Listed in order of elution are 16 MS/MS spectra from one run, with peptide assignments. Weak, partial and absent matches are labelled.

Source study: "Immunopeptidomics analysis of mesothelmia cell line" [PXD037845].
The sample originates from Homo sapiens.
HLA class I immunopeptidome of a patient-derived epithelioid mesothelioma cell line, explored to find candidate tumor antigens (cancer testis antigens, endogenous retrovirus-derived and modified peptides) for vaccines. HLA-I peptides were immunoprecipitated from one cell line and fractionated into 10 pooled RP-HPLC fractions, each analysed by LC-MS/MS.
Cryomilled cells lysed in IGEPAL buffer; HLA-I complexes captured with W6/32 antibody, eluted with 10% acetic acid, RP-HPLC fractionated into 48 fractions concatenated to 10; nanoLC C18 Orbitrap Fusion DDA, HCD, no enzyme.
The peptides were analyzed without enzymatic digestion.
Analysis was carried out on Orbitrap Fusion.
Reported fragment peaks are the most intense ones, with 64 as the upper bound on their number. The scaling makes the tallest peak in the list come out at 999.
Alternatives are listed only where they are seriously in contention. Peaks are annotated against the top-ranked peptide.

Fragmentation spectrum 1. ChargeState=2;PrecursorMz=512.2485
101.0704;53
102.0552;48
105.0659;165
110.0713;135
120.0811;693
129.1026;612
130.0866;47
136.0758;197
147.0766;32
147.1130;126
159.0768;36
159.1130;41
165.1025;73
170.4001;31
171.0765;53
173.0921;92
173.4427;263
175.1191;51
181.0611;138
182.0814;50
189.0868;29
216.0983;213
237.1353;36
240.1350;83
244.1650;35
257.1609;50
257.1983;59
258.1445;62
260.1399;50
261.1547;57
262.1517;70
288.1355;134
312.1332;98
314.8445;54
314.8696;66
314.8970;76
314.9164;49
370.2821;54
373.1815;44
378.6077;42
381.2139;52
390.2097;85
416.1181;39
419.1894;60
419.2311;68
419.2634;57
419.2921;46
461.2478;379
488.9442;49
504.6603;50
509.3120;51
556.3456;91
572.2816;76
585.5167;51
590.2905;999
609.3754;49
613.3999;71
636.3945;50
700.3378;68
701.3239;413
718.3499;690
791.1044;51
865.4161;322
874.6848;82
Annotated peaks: {"101.07": "Imm-Q", "102.06": "Imm-E", "120.08": "Imm-F", "159.08": "b2", "175.12": "y1", "216.10": "int QS", "262.15": "y2", "288.14": "b3-H2O", "373.18": "y3-NH3", "390.21": "y3", "461.25": "y4", "572.28": "y5-H2O", "590.29": "y5", "700.34": "y6-H2O", "701.32": "y6-NH3", "718.35": "y6", "865.42": "y7"}
Ranking: {"GTFQEAQSR": "confident, 99%"}
Mods: none
Backbone bonds with an ion: 7 of 8
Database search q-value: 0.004
Residues the ladder does not order: G1-T2

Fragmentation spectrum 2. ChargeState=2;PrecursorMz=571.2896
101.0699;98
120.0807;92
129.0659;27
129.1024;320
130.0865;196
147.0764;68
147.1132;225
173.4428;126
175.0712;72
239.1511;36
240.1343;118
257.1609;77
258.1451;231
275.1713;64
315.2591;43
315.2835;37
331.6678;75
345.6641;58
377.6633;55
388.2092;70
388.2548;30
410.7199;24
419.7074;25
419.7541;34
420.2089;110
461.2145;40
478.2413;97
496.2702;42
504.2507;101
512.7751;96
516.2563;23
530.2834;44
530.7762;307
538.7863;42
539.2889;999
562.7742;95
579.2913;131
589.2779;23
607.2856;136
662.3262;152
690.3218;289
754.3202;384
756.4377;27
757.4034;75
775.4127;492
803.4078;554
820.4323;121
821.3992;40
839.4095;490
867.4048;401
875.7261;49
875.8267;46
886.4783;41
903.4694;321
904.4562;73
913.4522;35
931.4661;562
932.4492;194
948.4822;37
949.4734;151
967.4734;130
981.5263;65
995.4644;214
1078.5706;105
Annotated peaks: {"101.07": "Imm-Q", "120.08": "Imm-F", "129.10": "y1-H2O", "130.09": "y1-NH3", "147.08": "a2", "147.11": "y1", "175.07": "b2", "257.16": "y2-H2O", "258.15": "y2-NH3", "275.17": "y2", "377.66": "b6++", "388.25": "y3", "410.72": "y6++", "461.21": "b4-NH3", "478.24": "b4", "539.29": "parent-CH4SO++", "562.77": "parent-NH3++", "579.29": "a5", "589.28": "b5-H2O", "607.29": "b5", "690.32": "b6-CH4SO", "754.32": "b6", "756.44": "y6-CH4SO", "803.41": "y6-NH3", "820.43": "y6", "839.41": "a7", "867.40": "b7", "931.47": "b8-CH4SO", "967.47": "a8", "995.46": "b8"}
Ranking: {"SSFREM[Oxidation]LQK": "confident, 99%"}
Mods: oxidation on M6
Backbone bonds with an ion: 7 of 8
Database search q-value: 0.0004
Residues the ladder does not order: none

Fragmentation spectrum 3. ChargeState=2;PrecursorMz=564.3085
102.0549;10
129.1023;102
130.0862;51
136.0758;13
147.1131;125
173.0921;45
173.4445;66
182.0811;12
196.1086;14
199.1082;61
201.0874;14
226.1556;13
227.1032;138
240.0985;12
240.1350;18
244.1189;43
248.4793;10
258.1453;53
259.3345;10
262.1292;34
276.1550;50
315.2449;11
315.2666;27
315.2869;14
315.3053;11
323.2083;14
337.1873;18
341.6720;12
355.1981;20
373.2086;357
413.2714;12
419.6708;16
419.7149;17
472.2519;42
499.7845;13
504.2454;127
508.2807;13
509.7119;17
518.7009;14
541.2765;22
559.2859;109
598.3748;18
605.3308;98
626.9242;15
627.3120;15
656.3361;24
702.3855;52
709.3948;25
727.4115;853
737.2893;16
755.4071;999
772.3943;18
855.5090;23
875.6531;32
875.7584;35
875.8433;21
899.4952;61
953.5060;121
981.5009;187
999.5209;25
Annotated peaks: {"102.05": "Imm-E", "129.10": "y1-H2O", "130.09": "y1-NH3", "147.11": "y1", "173.09": "int EA-CO", "199.11": "int PE-CO", "201.09": "int EA", "227.10": "int PE", "240.14": "b2-NH3", "258.15": "y2-H2O", "276.16": "y2", "355.20": "y3-H2O", "373.21": "y3", "727.41": "a7", "755.41": "b7", "953.51": "a9", "981.50": "b9", "999.52": "y9"}
Ranking: {"KQQLEAGPEK": "probable, 85%"}
Mods: none
Backbone bonds with an ion: 4 of 9
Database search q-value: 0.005
Residues the ladder does not order: Q2-G7

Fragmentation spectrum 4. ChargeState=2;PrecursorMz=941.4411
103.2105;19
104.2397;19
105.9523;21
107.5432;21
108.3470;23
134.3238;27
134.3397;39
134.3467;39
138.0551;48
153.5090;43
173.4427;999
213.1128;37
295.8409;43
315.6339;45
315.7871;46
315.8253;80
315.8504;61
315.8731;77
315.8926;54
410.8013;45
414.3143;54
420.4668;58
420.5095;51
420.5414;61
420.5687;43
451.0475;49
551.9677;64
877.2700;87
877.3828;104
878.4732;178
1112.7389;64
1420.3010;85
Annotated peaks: nothing assigned
Ranking: unassigned

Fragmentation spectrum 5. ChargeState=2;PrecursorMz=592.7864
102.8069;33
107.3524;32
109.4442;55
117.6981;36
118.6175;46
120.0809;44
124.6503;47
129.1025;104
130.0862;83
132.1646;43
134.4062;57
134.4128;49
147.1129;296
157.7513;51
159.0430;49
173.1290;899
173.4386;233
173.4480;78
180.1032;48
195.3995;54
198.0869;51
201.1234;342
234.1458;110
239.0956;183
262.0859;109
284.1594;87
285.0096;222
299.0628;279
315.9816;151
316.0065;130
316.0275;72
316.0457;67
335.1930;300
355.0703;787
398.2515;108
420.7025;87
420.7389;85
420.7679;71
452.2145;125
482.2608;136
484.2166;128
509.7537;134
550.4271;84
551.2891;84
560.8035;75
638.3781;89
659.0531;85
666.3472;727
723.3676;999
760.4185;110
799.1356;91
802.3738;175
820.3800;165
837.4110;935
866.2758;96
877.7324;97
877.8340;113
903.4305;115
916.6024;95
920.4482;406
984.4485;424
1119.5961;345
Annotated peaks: {"120.08": "Imm-F", "129.10": "y1-H2O", "130.09": "y1-NH3", "147.11": "y1", "173.13": "a2", "201.12": "b2", "234.15": "y2", "262.09": "int M[Oxidation]N", "284.16": "b3-CH4SO", "335.19": "y3", "482.26": "y4", "484.22": "y9-NH3++", "666.35": "y6", "723.37": "y7", "820.38": "y8-NH3", "837.41": "y8", "920.45": "y9-CH4SO", "984.45": "y9"}
Ranking: {"SLM[Oxidation]NGPSFTSK": "confident, 99%"}
Mods: oxidation on M3
Backbone bonds with an ion: 8 of 10
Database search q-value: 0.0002
Residues the ladder does not order: S1-L2, P6-S7

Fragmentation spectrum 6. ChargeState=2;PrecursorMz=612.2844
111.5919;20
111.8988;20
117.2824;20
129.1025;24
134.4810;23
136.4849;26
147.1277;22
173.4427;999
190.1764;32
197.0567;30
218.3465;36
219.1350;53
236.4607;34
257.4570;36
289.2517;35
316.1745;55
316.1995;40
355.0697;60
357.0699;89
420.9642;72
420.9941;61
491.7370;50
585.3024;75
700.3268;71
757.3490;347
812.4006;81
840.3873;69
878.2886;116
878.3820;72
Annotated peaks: {"219.14": "y2", "585.30": "b5", "700.33": "b6", "757.35": "b7", "840.39": "b8-CH4SO"}
Ranking: {"RVVDDDGM[Oxidation]TSL": "probable, 85%"}
Mods: oxidation on M8
Backbone bonds with an ion: 4 of 10
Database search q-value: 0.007
Residues the ladder does not order: R1-D5, M8-T9, S10-L11

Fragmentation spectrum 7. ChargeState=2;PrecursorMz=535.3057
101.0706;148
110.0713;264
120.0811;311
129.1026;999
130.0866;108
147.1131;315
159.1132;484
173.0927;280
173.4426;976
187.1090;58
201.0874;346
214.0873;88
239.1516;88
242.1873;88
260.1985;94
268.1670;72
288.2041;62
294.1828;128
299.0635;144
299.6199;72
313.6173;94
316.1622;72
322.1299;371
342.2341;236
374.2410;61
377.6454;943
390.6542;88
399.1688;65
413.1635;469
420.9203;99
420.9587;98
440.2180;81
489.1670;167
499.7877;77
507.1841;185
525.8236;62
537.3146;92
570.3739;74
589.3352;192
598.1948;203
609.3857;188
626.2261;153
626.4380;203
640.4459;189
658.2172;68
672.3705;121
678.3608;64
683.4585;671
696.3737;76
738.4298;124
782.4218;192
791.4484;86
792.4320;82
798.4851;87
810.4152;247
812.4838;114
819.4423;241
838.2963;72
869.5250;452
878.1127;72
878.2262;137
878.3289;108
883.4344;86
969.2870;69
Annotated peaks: {"173.09": "a2", "201.09": "b2", "288.20": "y2", "342.23": "y6++", "499.79": "y9++", "626.44": "y5", "683.46": "y6", "798.49": "y7", "869.53": "y8"}
Ranking: {"AEADGPLKRL": "confident, 98%"}
Mods: none
Backbone bonds with an ion: 6 of 9
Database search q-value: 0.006
Residues the ladder does not order: P6-K8, R9-L10

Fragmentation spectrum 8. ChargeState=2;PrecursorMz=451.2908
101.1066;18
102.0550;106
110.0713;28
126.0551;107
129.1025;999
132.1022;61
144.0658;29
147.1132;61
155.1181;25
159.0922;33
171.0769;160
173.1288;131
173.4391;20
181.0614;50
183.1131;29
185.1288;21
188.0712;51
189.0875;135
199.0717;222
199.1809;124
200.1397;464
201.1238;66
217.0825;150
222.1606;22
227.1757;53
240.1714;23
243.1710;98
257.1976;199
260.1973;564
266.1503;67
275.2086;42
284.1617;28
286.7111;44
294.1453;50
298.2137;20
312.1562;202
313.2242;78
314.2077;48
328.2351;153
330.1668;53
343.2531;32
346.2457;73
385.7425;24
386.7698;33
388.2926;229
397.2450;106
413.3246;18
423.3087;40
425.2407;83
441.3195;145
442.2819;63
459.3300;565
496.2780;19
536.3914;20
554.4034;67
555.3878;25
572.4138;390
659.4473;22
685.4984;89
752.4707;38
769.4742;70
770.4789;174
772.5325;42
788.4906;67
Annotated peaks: {"101.11": "Imm-K", "102.06": "a1", "132.10": "y1", "173.13": "int SL-CO", "183.11": "int SL-H2O", "185.13": "int IA", "189.09": "a2", "199.07": "b2-H2O", "199.18": "int LI-CO", "200.14": "int AK", "201.12": "int SL", "217.08": "b2", "227.18": "int LI", "243.17": "y2-NH3", "257.20": "int KK", "260.20": "y2", "286.71": "y5++", "298.21": "int LIA", "312.16": "b3-H2O", "313.22": "int IAK", "314.21": "int SLI", "328.24": "int AKK", "330.17": "b3", "343.25": "y6++", "385.74": "b7++", "386.77": "y7++", "388.29": "y3", "425.24": "b4-H2O", "441.32": "y4-H2O", "442.28": "parent-H2O++", "459.33": "y4", "496.28": "b5-H2O", "555.39": "y5-NH3", "572.41": "y5", "685.50": "y6", "752.47": "b7-H2O", "770.48": "b7", "772.53": "y7"}
Ranking: {"ESLIAKKI": "confident, 98%"}
Mods: none
Backbone bonds with an ion: 7 of 7
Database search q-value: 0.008
Residues the ladder does not order: none

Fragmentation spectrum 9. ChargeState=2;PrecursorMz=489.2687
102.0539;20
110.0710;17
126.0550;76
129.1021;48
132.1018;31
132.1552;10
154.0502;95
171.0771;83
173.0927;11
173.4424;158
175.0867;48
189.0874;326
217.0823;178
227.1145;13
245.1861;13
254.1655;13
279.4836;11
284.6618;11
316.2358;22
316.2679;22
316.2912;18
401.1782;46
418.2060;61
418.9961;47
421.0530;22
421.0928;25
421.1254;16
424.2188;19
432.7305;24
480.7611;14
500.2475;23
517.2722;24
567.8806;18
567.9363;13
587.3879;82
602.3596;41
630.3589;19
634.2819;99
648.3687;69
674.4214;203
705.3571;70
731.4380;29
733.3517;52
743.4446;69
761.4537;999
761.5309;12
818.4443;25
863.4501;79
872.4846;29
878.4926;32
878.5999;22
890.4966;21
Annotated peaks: {"102.05": "Imm-E", "132.10": "y1", "189.09": "a2", "217.08": "b2", "245.19": "y2", "418.21": "int SSSR", "587.39": "y5", "634.28": "b6", "674.42": "y6", "705.36": "a7", "733.35": "b7", "743.44": "y7-H2O", "761.45": "y7", "872.48": "y8-H2O", "890.50": "y8"}
Ranking: {"SESSSRVLL": "confident, 99%"}
Mods: none
Backbone bonds with an ion: 7 of 8
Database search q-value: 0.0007
Residues the ladder does not order: S5-R6

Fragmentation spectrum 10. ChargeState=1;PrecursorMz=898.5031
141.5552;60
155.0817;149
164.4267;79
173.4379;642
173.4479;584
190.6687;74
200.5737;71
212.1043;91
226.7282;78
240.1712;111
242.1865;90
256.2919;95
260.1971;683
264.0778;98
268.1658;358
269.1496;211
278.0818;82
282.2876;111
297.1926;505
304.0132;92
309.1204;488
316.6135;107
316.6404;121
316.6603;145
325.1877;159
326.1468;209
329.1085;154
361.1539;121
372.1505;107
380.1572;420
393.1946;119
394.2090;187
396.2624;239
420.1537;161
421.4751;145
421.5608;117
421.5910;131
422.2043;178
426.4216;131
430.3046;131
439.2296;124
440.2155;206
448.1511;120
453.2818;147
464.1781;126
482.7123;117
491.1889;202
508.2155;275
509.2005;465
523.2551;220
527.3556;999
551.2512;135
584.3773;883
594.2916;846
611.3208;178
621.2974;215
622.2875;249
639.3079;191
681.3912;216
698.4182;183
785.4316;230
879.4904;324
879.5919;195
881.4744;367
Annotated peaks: {"212.10": "int GPG", "242.19": "y2-H2O", "260.20": "y2", "268.17": "int PGI", "325.19": "int GPGI", "326.15": "int NGPG", "372.15": "b4", "396.26": "int PGIK", "430.30": "y4", "508.22": "b6-H2O", "509.20": "b6-NH3", "527.36": "y5", "584.38": "y6", "621.30": "b7-H2O", "622.29": "b7-NH3", "639.31": "b7", "681.39": "y7-NH3", "698.42": "y7", "881.47": "parent-NH3"}
Ranking: {"AENGPGIKI": "confident, 99%"}
Mods: none
Backbone bonds with an ion: 5 of 8
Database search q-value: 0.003
Residues the ladder does not order: A1-E2, G6-I7, K8-I9

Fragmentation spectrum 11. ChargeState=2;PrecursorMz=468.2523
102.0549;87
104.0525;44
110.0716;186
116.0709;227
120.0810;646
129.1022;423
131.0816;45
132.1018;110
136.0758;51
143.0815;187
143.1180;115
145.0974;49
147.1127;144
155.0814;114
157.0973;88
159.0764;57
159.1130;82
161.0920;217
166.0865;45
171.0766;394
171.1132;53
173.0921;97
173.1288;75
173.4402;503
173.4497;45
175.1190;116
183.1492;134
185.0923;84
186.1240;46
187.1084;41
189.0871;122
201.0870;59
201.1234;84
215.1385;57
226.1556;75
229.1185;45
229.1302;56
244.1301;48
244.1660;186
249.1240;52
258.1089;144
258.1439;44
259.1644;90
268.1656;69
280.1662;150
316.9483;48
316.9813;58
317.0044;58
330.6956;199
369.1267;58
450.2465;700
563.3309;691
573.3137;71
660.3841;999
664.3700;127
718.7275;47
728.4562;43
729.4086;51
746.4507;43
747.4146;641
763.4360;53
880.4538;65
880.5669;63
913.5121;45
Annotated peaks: {"120.08": "Imm-F", "143.12": "int LG-CO", "157.10": "int SP-CO", "161.09": "a2", "171.08": "b2-H2O", "171.11": "int LG", "175.12": "y1", "185.09": "int SP", "189.09": "b2", "229.13": "y2-NH3", "258.11": "b3-H2O", "268.17": "int PLG", "330.70": "y6++", "450.25": "y4", "563.33": "y5", "660.38": "y6", "729.41": "y7-H2O", "747.41": "y7"}
Ranking: {"STSPLGFAR": "confident, 99%"}
Mods: none
Backbone bonds with an ion: 5 of 8
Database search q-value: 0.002
Residues the ladder does not order: S1-T2, G6-A8

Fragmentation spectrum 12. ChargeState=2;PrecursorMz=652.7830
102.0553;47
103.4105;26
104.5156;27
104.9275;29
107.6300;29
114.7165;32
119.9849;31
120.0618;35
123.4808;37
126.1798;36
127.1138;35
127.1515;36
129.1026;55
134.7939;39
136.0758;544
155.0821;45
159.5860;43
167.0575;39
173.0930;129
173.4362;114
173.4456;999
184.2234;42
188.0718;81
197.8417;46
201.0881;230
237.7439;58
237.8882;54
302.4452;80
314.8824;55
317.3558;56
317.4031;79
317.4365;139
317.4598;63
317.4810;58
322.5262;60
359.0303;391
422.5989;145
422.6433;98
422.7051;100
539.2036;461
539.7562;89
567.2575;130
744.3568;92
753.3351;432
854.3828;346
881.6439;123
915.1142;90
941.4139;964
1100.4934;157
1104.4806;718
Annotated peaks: {"102.06": "Imm-E", "136.08": "Imm-Y", "173.09": "a2", "201.09": "b2", "567.26": "y4", "753.34": "y5", "854.38": "y6", "941.41": "y7", "1104.48": "y8"}
Ranking: {"AEYSTWNRDY": "confident, 99%"}
Mods: none
Backbone bonds with an ion: 5 of 9
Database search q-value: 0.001
Residues the ladder does not order: A1-E2, N7-Y10

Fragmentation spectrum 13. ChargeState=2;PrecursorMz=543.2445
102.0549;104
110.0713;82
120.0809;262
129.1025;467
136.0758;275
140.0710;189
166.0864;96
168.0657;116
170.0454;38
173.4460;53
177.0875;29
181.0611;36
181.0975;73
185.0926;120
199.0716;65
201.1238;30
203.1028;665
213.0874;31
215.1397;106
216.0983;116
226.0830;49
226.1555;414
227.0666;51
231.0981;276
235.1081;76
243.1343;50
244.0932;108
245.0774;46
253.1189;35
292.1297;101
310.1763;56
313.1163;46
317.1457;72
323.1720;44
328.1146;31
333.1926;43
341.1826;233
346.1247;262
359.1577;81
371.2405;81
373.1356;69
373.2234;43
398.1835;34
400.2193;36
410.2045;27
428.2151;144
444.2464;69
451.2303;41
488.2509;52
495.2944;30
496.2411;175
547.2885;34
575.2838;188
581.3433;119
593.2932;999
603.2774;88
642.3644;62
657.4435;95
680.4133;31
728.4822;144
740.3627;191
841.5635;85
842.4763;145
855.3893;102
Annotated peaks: {"102.05": "Imm-E", "120.08": "Imm-F", "166.09": "y1", "203.10": "a2", "213.09": "b2-H2O", "226.16": "int PK", "227.07": "int ED-H2O", "231.10": "b2", "235.11": "y2-H2O", "245.08": "int ED", "253.12": "y2", "328.11": "b3-H2O", "341.18": "int PKD", "346.12": "b3", "373.22": "int FPK", "428.22": "int PKDS", "488.25": "int DFPK", "496.24": "y4", "575.28": "y5-H2O", "593.29": "y5", "740.36": "y6", "855.39": "y7"}
Ranking: {"TEDFPKDSF": "confident, 99%"}
Mods: none
Backbone bonds with an ion: 6 of 8
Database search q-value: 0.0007
Residues the ladder does not order: T1-E2, K6-D7

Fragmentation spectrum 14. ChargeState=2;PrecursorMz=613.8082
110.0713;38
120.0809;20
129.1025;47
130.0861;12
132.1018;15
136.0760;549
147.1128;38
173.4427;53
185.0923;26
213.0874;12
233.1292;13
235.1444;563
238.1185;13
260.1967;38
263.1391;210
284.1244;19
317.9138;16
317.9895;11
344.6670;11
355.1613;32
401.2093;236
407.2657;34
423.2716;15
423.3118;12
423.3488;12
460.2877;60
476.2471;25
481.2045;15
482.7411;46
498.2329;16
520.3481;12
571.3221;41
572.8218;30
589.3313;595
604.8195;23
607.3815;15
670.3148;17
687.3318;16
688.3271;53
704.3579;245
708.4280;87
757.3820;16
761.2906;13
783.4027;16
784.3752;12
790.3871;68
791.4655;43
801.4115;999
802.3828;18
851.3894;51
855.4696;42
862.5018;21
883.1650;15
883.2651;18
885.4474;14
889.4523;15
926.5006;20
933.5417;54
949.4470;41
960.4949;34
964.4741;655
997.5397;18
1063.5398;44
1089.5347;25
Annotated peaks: {"132.10": "y1", "136.08": "Imm-Y", "185.09": "int PD-CO", "213.09": "int PD", "235.14": "a2", "263.14": "b2", "401.21": "y7++", "460.29": "y4", "482.74": "y8++", "498.23": "int PDER", "571.32": "y5-H2O", "589.33": "y5", "670.31": "int PDERTA", "687.33": "y6-NH3", "704.36": "y6", "783.40": "y7-H2O", "801.41": "y7", "964.47": "y8", "1063.54": "y9"}
Ranking: {"YVYPDERTAL": "confident, 99%"}
Mods: none
Backbone bonds with an ion: 7 of 9
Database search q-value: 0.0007
Residues the ladder does not order: R7-A9

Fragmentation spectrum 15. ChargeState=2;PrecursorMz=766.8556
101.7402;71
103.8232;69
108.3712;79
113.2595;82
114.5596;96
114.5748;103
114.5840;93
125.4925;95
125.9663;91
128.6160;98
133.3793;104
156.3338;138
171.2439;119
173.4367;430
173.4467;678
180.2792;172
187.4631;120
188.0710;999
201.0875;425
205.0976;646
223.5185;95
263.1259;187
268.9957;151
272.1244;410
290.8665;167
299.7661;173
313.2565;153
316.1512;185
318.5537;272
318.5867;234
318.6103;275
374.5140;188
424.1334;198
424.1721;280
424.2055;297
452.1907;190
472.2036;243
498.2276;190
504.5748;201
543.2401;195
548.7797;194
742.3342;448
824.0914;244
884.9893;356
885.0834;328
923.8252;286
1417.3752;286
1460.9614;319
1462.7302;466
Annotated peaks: nothing assigned
Ranking: unidentified

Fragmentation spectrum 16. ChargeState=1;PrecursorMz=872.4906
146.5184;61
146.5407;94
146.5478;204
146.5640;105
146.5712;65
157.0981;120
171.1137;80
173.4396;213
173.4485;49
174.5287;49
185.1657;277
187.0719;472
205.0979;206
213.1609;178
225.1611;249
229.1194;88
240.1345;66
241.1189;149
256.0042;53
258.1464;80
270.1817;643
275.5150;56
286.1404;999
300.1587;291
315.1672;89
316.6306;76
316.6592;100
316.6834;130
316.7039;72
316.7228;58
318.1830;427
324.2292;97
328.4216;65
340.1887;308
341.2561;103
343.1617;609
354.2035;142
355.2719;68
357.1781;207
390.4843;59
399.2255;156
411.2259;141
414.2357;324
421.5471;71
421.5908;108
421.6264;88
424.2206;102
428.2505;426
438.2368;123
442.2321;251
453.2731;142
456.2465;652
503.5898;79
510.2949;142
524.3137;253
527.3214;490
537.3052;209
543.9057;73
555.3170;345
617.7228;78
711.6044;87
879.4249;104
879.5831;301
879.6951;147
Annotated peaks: {"187.07": "b2", "205.10": "y1", "258.15": "a3", "270.18": "int VIG", "286.14": "b3", "318.18": "y2", "399.23": "b4", "428.25": "a5", "438.24": "b5-H2O", "456.25": "b5", "527.32": "a6", "537.31": "b6-H2O", "555.32": "b6"}
Ranking: {"GEVIGVLW": "probable, 90%"}
Mods: none
Backbone bonds with an ion: 6 of 7
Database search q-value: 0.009
Residues the ladder does not order: G1-E2